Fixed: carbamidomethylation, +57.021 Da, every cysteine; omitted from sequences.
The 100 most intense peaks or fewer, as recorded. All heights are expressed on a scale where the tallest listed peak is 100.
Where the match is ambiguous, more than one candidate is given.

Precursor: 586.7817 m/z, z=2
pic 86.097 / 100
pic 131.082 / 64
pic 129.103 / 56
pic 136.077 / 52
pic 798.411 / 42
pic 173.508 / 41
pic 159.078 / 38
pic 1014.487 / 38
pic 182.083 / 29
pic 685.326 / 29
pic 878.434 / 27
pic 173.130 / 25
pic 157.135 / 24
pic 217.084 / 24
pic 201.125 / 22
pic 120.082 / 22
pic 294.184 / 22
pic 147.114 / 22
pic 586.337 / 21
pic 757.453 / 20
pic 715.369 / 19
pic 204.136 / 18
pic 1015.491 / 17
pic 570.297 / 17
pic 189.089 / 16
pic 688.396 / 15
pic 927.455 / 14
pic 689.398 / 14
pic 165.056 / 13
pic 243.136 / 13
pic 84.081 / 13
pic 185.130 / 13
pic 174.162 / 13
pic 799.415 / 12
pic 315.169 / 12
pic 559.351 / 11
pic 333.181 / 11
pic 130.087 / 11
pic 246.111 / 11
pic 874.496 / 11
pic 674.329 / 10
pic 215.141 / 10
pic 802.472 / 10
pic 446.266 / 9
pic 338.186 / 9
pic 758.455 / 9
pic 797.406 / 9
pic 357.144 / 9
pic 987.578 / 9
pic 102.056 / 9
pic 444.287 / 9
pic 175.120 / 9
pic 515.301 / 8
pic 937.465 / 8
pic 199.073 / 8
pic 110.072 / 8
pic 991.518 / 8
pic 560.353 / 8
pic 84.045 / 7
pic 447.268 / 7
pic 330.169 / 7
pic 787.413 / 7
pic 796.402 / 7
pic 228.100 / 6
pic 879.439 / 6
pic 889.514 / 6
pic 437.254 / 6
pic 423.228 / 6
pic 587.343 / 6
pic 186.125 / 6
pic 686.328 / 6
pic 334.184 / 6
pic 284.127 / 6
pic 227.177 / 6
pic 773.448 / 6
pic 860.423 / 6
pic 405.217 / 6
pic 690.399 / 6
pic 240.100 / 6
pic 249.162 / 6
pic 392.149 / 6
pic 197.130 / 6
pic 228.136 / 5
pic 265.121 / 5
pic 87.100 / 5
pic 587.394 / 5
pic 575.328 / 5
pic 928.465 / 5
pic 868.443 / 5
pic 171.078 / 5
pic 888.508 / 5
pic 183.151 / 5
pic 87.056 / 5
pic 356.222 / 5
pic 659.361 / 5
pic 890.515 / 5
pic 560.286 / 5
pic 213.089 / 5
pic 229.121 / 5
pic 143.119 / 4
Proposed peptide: SASEIDFEFK
Est. probability: 0.99
Close rivals: none in contention
Modifications: none
Elemental formula: C53H77N11O19
Monoisotopic mass: 1171.5397 Da
Explained intensity: 43%
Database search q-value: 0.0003
Protein's organism: Saccharomyces cerevisiae
Order not shown by the fragments: S1-A2
Matched peaks:
* 147.11 = y(1)
* 294.18 = y(2)
* 423.23 = y(3)
* 570.30 = y(4)
* 685.33 = y(5)
* 798.41 = y(6)
* 927.46 = y(7)
* 1014.49 = y(8)
* 159.08 = b(2)
* 246.11 = b(3)
* 129.10 = y(1)-H2O
* 130.09 = y(1)-NH3
* 405.22 = y(3)-H2O
* 228.10 = b(3)-H2O
* 357.14 = b(4)-H2O
* 131.08 = a(2)
* 330.17 = internal-SEI
* 392.15 = internal-DFE
* 84.05 = E-H2O immonium
* 84.08 = K-NH3 immonium
* 86.10 = L/I immonium
* 102.06 = E immonium
* 120.08 = F immonium
* 87.10 = L/I immonium M+1
* 686.33 = y(5) M+1
* 799.42 = y(6) M+1
* 928.47 = y(7) M+1
* 1015.49 = y(8) M+1

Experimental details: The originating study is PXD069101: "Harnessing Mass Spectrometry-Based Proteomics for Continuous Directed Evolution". Organism of origin: Saccharomyces cerevisiae. Recorded for this sample: method: nano C18 LC, Orbitrap Fusion DDA, label-free. Peptides were generated by digestion with trypsin. Frag. method: HCD.